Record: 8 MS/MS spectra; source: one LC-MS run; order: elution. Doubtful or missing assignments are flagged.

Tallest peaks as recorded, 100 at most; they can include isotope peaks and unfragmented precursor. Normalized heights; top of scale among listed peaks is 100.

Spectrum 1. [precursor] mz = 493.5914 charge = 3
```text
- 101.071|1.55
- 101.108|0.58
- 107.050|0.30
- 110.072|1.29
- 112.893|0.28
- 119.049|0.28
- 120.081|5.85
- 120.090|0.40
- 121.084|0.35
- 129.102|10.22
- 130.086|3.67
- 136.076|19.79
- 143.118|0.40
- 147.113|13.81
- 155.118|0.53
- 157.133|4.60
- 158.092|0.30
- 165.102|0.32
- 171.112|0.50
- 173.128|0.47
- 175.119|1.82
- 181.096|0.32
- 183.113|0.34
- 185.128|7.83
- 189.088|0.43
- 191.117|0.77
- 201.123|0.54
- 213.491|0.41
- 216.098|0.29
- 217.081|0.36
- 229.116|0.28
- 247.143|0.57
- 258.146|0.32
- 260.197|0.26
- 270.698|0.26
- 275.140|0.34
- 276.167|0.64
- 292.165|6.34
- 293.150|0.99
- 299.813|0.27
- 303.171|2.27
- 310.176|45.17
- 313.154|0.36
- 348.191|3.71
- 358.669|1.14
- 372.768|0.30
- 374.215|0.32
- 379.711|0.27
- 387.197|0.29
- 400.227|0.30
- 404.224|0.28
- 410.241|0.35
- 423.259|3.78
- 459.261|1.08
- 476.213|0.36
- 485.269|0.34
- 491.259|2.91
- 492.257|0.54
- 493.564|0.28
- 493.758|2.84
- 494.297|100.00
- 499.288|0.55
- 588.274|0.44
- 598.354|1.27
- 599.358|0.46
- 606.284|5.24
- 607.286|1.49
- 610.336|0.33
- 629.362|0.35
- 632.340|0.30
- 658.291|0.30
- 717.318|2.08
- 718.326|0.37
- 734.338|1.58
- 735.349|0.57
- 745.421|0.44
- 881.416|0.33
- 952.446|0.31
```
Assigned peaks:
y1 175.119
y2 276.167
y3 404.224
y4 491.259
y5 606.284
y6 734.338
y7 881.416
y8 952.446
b2 229.116
b6 598.354
b7 745.421
y1-NH3 158.092
y3-NH3 387.197
y5-H2O 588.274
y6-NH3 717.318
y6-H2O^2+ 358.669
b4-H2O 410.241
a2 201.123
Q immonium 101.071
K immonium 101.108
F immonium 120.081
F immonium iso1 121.084
b6 iso1 599.358
y5 iso1 607.286
y6-NH3 iso1 718.326
Assignment: IDKAVAFQN(+0.98)SQTR (95%)
Molecular formula: C63H103N19O22
Explained intensity: 11%
Species: Mus musculus

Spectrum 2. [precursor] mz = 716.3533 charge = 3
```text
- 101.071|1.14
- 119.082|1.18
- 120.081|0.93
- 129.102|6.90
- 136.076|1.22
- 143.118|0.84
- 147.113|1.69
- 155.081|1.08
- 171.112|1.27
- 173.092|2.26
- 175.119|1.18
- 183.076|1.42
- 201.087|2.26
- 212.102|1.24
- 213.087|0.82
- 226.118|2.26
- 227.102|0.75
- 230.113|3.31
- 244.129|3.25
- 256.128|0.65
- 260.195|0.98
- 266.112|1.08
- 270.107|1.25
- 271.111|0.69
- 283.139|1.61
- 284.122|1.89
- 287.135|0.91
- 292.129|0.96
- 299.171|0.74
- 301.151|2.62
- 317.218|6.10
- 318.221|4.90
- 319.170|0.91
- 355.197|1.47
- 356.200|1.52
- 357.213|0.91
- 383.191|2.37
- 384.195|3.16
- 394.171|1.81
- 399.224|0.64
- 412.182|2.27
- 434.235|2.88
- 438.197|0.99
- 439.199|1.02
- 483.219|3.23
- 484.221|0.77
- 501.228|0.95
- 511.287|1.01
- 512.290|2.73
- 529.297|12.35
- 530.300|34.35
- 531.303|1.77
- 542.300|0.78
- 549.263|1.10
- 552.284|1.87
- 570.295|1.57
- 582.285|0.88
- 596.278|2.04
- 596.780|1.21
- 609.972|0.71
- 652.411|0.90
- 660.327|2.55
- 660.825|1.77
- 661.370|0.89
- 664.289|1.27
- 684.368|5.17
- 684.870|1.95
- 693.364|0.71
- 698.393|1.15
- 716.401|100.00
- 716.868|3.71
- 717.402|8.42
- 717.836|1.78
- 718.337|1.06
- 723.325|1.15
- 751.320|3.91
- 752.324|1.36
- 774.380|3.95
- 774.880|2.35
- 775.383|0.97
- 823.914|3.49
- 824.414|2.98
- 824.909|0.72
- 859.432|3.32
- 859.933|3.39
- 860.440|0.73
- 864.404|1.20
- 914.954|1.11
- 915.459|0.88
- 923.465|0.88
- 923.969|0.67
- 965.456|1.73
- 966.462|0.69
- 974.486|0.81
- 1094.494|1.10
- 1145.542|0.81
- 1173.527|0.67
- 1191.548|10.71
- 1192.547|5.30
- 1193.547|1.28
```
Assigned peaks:
y1 175.119
y4 434.235
y5 549.263
y6 664.289
y7 751.320
y8 864.404
y9 965.456
y10 1094.494
y11 1191.548
y11^2+ 596.278
y12^2+ 660.327
y14^2+ 774.380
y15^2+ 823.914
y16^2+ 859.432
y17^2+ 923.465
b2 201.087
b5 501.228
y11-H2O 1173.527
y17-NH3^2+ 914.954
b2-H2O 183.076
b3-H2O 284.122
b4-H2O 412.182
b5-H2O 483.219
b6-H2O 582.285
a2 173.092
internal-ATQ-H2O 283.139
internal-QAV 299.171
internal-ATQ 301.151
internal-KPE 355.197
internal-LDK 357.213
internal-AVLD 399.224
Q immonium 101.071
b5-H2O iso1 484.221
y11^2+ iso1 596.780
y12^2+ iso1 660.825
y7 iso1 752.324
y14^2+ iso1 774.880
y14^2+ iso2 775.383
y15^2+ iso1 824.414
y15^2+ iso2 824.909
y16^2+ iso1 859.933
y16^2+ iso2 860.440
y17-NH3^2+ iso1 915.459
y17^2+ iso1 923.969
y9 iso1 966.462
y11 iso1 1192.547
y11 iso2 1193.547
Assignment: EATQAVLDKPETLSS(+27.99)DASTR (50%) or EATQAVLDKPETLS(+27.99)SDASTR (40%)
The fragments leave the site open.
Species: Mus musculus

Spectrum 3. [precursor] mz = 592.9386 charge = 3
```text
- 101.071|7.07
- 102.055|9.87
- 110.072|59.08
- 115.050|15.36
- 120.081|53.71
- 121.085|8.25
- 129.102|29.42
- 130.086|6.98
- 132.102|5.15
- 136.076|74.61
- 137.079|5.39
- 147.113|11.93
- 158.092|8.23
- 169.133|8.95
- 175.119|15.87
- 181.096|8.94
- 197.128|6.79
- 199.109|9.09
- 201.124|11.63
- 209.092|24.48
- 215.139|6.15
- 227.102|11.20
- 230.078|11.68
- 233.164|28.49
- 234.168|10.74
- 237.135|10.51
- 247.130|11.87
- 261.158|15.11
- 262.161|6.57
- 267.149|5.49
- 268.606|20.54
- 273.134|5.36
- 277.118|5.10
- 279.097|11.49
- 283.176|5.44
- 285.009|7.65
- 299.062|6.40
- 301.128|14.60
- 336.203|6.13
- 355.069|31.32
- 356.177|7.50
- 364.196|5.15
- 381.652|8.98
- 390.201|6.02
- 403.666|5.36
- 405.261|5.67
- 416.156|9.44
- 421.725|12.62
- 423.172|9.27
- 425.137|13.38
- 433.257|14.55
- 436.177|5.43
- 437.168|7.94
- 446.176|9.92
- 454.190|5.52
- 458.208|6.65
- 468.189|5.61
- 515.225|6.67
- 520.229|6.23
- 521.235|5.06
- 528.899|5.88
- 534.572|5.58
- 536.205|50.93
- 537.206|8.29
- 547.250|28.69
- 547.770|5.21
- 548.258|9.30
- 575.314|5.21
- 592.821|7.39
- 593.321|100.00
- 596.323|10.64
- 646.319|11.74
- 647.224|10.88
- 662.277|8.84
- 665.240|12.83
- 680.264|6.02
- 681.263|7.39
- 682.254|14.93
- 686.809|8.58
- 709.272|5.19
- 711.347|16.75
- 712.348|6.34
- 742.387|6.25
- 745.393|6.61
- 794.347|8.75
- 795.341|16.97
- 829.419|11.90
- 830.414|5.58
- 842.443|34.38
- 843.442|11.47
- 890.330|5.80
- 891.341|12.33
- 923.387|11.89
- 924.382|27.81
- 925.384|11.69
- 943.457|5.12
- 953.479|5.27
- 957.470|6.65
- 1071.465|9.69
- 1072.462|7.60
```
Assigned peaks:
y1 132.102
y2 247.130
y4 547.250
y5 646.319
y6 745.393
y7 842.443
y7^2+ 421.725
b2 115.050
b3 230.078
b7 709.272
b8^2+ 403.666
b9^2+ 468.189
y6-H2O^2+ 364.196
y8-H2O 953.479
internal-VVH 336.203
internal-HYD 416.156
internal-PVVH 433.257
internal-VHYD 515.225
internal-PVVHY 596.323
internal-PVVHYD 711.347
E immonium 102.055
H immonium 110.072
Y immonium 136.076
Y immonium iso1 137.079
y4 iso1 548.258
internal-PVVHYD iso1 712.348
y7 iso1 843.442
Assignment: GGDPTKEPEPVVHYDI plus an aluminium ion in place of three protons (+23.958 Da), site not determined (90%)
Species: Mus musculus

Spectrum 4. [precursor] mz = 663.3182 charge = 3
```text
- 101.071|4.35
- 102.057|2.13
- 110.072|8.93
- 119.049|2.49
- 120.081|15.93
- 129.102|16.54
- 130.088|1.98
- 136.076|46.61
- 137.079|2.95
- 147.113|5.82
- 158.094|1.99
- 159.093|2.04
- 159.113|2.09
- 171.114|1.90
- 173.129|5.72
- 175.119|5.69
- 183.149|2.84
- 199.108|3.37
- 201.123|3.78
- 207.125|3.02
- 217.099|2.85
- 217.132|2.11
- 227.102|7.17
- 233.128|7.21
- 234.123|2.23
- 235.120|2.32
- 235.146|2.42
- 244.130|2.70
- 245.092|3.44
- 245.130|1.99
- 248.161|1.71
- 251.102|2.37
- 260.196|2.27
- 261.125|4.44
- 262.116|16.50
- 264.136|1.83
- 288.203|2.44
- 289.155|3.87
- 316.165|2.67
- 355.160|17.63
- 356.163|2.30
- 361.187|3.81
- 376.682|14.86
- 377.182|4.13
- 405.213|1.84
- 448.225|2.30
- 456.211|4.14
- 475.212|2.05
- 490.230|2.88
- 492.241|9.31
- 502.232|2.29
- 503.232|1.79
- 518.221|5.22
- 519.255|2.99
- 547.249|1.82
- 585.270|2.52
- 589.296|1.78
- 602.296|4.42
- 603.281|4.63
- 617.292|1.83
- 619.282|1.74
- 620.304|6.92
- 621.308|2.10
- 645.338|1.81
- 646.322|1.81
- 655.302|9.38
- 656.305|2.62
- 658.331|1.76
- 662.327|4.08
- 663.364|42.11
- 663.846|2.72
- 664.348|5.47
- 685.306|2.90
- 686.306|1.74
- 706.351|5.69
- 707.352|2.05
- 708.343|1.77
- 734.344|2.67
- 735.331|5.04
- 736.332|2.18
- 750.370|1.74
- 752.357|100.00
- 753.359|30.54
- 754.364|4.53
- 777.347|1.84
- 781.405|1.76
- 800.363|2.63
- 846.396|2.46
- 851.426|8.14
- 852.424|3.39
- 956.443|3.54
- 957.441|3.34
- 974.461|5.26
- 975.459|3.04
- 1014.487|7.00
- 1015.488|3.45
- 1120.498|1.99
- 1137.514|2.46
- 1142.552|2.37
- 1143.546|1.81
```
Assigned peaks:
y1 175.119
y3 405.213
y4 492.241
y5 655.302
y6 752.357
y6^2+ 376.682
y7 851.426
y8 1014.487
y9 1142.552
b2 262.116
b3 361.187
b4 448.225
b5 519.255
b6 620.304
b8 846.396
b9 974.461
b10 1137.514
y1-NH3 158.094
y4-NH3 475.212
y6-H2O 734.344
y6-NH3 735.331
b2-NH3 245.092
b5-NH3 502.232
b6-H2O 602.296
b6-NH3 603.281
b9-H2O 956.443
b10-NH3 1120.498
a2 234.123
internal-TP-CO 171.114
internal-TP 199.108
internal-PE 227.102
internal-PY-CO 233.128
internal-YS 251.102
internal-PY 261.125
internal-PEQ 355.160
internal-TPEQ 456.211
internal-PEQY 518.221
internal-PEQYV 617.292
Q immonium 101.071
F immonium 120.081
Y immonium 136.076
Y immonium iso1 137.079
internal-PEQ iso1 356.163
y6^2+ iso1 377.182
b6 iso1 621.308
y5 iso1 656.305
y6-NH3 iso1 736.332
y6 iso1 753.359
y6 iso2 754.364
y7 iso1 852.424
b9-H2O iso1 957.441
b9 iso1 975.459
y8 iso1 1015.488
y9 iso1 1143.546
Assignment: FNVSATPEQYVPYST(+27.99)TR (40%) or FNVSATPEQYVPYSTT(+27.99)R (40%) or FNVSATPEQYVPYS(+27.99)TTR (10%)
The fragments leave the site open.
Species: Mus musculus

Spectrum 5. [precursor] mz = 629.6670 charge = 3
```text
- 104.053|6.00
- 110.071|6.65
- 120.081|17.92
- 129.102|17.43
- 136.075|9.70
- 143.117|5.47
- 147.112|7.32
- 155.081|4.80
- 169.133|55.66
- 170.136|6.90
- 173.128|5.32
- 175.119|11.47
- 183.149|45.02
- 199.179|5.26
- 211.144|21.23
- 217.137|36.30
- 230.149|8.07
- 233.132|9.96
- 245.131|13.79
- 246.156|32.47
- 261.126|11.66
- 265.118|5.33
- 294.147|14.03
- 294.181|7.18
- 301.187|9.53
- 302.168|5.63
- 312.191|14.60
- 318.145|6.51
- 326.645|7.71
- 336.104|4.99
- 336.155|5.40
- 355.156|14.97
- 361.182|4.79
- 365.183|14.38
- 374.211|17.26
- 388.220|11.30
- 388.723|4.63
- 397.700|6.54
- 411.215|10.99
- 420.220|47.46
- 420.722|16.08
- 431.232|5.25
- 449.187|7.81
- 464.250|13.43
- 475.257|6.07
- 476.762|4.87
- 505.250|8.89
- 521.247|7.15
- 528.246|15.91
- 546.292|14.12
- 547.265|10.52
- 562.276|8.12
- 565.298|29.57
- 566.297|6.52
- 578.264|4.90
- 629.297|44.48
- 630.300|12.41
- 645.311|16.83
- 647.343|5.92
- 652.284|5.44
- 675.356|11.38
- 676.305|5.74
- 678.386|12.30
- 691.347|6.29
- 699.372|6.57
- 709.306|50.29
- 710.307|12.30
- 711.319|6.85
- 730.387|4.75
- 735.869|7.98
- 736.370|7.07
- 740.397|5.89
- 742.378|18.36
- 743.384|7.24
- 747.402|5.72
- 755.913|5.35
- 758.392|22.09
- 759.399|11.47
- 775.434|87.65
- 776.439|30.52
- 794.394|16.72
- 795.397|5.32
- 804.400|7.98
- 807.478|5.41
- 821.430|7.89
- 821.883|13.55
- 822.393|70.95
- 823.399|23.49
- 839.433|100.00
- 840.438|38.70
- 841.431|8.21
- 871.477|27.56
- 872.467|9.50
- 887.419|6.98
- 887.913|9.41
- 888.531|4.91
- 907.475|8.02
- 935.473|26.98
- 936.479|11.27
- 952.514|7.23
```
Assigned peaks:
y1 147.112
y2 294.147
y3 365.183
y4 528.246
y6 742.378
y7 839.433
y7^2+ 420.220
y8 952.514
y8^2+ 476.762
b2 245.131
b4 521.247
b5 652.284
b6 709.306
b7 822.393
b8 935.473
y1-H2O 129.102
y2-CH4SO 230.149
y3-CH4SO 301.187
y4-CH4SO 464.250
y5-CH4SO 565.298
y7-CH4SO 775.434
y7-H2O 821.430
y7-CH4SO^2+ 388.220
y7-H2O^2+ 411.215
y12-NH3^2+ 675.356
a2 217.137
a7 794.394
a8 907.475
internal-PLT-H2O 294.181
internal-PLT 312.191
internal-TYA-H2O 318.145
internal-TYA 336.155
internal-PLTY 475.257
internal-PLTYA 546.292
M immonium 104.053
Y immonium 136.075
y7-CH4SO^2+ iso1 388.723
y7^2+ iso1 420.722
y5-CH4SO iso1 566.297
b6 iso1 710.307
y6 iso1 743.384
y7-CH4SO iso1 776.439
a7 iso1 795.397
b7 iso1 823.399
y7 iso1 840.438
b8 iso1 936.479
Assignment: MLLM(+31.99)MGLLLPLTYAM(+15.99)K (85%)
Molecular formula: C85H147N17O22S4
Explained intensity: 59%
Species: Mus musculus

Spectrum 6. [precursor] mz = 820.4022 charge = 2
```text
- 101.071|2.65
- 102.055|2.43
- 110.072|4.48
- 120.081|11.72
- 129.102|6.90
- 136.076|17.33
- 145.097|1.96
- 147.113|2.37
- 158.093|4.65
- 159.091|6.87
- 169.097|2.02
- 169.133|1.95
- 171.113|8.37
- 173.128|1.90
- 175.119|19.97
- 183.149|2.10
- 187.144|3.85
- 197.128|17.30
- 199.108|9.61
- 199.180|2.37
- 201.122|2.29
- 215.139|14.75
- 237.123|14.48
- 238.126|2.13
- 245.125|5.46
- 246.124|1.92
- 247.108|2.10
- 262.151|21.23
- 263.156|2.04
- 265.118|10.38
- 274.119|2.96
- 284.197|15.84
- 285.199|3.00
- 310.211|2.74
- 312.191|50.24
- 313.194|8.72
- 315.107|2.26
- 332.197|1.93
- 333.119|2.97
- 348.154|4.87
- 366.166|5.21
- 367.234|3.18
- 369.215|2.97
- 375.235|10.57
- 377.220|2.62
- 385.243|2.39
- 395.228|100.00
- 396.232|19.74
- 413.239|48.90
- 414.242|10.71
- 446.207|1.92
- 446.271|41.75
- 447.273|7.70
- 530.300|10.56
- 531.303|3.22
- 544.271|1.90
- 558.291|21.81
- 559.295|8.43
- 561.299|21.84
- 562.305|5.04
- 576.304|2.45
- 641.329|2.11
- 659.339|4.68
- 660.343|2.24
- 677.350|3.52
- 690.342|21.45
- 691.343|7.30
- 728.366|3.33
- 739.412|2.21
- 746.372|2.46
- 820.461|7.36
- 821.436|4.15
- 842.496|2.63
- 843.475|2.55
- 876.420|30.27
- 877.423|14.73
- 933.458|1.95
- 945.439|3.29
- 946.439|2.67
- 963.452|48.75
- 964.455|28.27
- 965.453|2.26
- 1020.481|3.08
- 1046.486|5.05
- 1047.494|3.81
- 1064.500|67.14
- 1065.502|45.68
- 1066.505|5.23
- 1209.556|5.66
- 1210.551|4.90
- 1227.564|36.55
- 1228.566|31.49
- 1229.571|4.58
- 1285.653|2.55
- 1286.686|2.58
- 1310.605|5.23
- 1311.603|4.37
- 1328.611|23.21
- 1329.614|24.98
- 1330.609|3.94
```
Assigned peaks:
y1 175.119
y2 262.151
y3 375.235
y4 446.271
y5 561.299
y6 690.342
y7 876.420
y8 963.452
y9 1064.500
y10 1227.564
y11 1328.611
b2 199.108
b3 312.191
b4 413.239
b5 576.304
b6 677.350
y1-NH3 158.093
y2-NH3 245.125
y5-NH3 544.271
y8-H2O 945.439
y9-H2O 1046.486
y10-H2O 1209.556
y11-H2O 1310.605
b4-H2O 395.228
b5-H2O 558.291
b6-H2O 659.339
b7-H2O 746.372
a2 171.113
a3 284.197
a4 385.243
internal-LS-CO 173.128
internal-LT-CO 187.144
internal-LT-H2O 197.128
internal-LS 201.122
internal-LT 215.139
internal-TY-CO 237.123
internal-SW-CO 246.124
internal-TY-H2O 247.108
internal-TY 265.118
internal-SW 274.119
internal-TYT-H2O 348.154
internal-TYT 366.166
E immonium 102.055
Y immonium 136.076
W immonium 159.091
internal-TY-CO iso1 238.126
y2 iso1 263.156
a3 iso1 285.199
b3 iso1 313.194
b4-H2O iso1 396.232
b4 iso1 414.242
y4 iso1 447.273
b5-H2O iso1 559.295
y5 iso1 562.305
b6-H2O iso1 660.343
y6 iso1 691.343
y7 iso1 877.423
y8-H2O iso1 946.439
y8 iso1 964.455
y8 iso2 965.453
y9-H2O iso1 1047.494
y9 iso1 1065.502
y9 iso2 1066.505
y10-H2O iso1 1210.551
y10 iso1 1228.566
y10 iso2 1229.571
y11-H2O iso1 1311.603
y11 iso1 1329.614
y11 iso2 1330.609
Assignment: (+27.99)-GLLTYTSWEDALSR (90%)
Molecular formula: C73H110N18O25
Explained intensity: 90%
Species: Mus musculus

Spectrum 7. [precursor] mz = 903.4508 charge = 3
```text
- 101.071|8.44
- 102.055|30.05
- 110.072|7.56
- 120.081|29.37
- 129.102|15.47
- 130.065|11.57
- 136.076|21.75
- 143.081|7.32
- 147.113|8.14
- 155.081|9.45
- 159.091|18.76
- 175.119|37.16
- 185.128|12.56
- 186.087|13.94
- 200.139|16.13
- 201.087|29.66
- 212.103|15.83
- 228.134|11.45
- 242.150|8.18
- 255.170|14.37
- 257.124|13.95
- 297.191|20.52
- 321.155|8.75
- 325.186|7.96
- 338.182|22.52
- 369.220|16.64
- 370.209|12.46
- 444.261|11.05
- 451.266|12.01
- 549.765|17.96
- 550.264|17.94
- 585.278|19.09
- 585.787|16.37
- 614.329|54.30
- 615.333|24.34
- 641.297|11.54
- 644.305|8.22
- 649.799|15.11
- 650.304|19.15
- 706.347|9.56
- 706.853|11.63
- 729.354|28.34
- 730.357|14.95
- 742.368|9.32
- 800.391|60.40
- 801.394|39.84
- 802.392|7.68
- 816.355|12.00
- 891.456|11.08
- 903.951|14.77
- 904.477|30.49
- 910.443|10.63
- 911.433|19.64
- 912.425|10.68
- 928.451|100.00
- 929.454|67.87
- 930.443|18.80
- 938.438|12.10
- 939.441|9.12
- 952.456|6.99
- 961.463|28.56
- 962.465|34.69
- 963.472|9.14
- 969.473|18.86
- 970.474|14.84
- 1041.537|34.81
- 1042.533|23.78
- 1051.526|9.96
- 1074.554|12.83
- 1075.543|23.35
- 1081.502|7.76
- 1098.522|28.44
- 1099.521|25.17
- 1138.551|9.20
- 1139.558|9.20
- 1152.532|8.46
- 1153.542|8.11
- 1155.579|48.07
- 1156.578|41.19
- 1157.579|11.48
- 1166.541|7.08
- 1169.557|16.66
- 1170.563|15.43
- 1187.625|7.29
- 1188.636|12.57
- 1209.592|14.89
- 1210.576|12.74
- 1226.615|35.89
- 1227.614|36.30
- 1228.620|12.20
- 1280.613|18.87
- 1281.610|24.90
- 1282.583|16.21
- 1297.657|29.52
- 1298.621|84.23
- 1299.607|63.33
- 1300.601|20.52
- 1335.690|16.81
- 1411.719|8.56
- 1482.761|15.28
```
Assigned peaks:
y1 175.119
y2 338.182
y3 451.266
y4 614.329
y5 729.354
y6 800.391
y7 928.451
y8 1041.537
y9 1155.579
y10 1226.615
y11 1297.657
b2 255.170
b8 969.473
b9 1098.522
b9^2+ 549.765
b10 1169.557
b10^2+ 585.278
b11^2+ 649.799
b12^2+ 706.347
y2-NH3 321.155
y7-H2O 910.443
y7-NH3 911.433
y9-NH3 1138.551
y10-NH3 1209.592
b8-NH3 952.456
b9-NH3 1081.502
b10-NH3 1152.532
b11-NH3^2+ 641.297
internal-AA 143.081
internal-IA 185.128
internal-AN 186.087
internal-LN-CO 200.139
internal-EA 201.087
internal-LN 228.134
internal-IQ 242.150
internal-AAN 257.124
internal-IAAN 370.209
Q immonium 101.071
E immonium 102.055
Y immonium 136.076
W immonium 159.091
b9^2+ iso1 550.264
y4 iso1 615.333
b11^2+ iso1 650.304
b12^2+ iso1 706.853
y5 iso1 730.357
y6 iso1 801.394
y6 iso2 802.392
y7 iso1 929.454
b8 iso1 970.474
y8 iso1 1042.533
b9 iso1 1099.521
y9-NH3 iso1 1139.558
b10-NH3 iso1 1153.542
y9 iso1 1156.578
y9 iso2 1157.579
b10 iso1 1170.563
y10 iso1 1227.614
y10 iso2 1228.620
Assignment: (+27.99)-LLNNGDKWEAEIAANIQADYLYR (85%)
Molecular formula: C121H182N32O39
Explained intensity: 64%
Species: Mus musculus

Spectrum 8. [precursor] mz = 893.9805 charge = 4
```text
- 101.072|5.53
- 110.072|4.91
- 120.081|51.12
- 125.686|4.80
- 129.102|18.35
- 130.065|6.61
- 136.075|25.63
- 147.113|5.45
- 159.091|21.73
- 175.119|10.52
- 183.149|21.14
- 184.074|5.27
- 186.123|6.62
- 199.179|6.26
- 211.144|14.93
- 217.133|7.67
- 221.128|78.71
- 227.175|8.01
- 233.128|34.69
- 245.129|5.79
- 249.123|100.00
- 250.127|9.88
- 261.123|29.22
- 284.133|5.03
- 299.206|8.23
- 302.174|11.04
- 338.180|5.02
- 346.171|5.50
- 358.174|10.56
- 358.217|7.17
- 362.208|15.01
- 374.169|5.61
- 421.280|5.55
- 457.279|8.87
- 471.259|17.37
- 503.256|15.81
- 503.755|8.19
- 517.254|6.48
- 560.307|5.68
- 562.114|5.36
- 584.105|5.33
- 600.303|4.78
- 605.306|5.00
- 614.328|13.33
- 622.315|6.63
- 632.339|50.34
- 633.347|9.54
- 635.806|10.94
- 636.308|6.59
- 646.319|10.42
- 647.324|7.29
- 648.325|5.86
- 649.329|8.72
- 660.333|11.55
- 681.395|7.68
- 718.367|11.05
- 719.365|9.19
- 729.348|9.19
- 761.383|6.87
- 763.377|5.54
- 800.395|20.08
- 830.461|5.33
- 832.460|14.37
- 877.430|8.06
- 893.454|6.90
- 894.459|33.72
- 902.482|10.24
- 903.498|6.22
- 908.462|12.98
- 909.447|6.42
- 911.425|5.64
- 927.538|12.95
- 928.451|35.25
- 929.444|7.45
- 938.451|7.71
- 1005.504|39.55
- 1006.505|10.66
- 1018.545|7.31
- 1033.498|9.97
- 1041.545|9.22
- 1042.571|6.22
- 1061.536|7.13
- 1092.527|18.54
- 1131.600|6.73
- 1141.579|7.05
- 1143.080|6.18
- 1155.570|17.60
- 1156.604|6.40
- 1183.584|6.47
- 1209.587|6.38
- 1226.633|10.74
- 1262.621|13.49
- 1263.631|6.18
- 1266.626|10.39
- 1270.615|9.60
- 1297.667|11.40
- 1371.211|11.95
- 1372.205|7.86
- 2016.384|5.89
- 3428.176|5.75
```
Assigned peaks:
y1 147.113
y5 632.339
y6 761.383
y7 908.462
y8 1005.504
y8^2+ 503.256
y9 1092.527
y19^2+ 1143.080
y23^2+ 1371.211
b2 249.123
b3 362.208
b5 622.315
b7 832.460
y1-H2O 129.102
y5-H2O 614.328
y16-NH3^2+ 902.482
a2 221.128
internal-IP-CO 183.149
internal-GK 186.123
internal-IP 211.144
internal-PF-CO 217.133
internal-PY-CO 233.128
internal-PF 245.129
internal-PY 261.123
internal-IGK 299.206
internal-PYP 358.174
internal-PFE 374.169
internal-PLPL 421.280
internal-PLFV 457.279
internal-IPYP 471.259
internal-PYPLPL 681.395
F immonium 120.081
Y immonium 136.075
W immonium 159.091
b2 iso1 250.127
y8^2+ iso1 503.755
y5 iso1 633.347
y8 iso1 1006.505
Assignment: TFIPYPLPLFVYS(+27.99)WIGKLFGLSPFEPWTTK (30%)

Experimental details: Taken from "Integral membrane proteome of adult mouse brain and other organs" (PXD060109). Source organism: Mus musculus. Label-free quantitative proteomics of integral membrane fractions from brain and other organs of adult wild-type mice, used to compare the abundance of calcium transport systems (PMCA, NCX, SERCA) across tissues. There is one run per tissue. Experimental condition: genotype: wild type; material: heart; extract: integral membrane fraction (carbonate-extracted); time: adult. Proteins were proteolysed with trypsin.